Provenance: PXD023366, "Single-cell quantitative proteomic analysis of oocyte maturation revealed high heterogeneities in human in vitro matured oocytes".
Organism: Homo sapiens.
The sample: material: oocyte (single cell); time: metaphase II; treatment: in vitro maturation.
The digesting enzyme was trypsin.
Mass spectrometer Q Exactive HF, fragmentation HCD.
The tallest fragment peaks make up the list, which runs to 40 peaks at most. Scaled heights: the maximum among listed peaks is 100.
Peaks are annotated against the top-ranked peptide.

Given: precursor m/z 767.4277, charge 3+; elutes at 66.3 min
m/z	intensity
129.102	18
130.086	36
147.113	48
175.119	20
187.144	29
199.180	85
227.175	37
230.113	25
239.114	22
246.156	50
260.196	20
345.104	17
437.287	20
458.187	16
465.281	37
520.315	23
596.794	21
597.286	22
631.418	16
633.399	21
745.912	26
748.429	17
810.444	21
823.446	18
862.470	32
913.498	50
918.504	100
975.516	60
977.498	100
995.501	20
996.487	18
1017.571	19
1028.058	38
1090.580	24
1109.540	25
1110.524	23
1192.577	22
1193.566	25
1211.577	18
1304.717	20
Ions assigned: none
Suggested sequence: not identified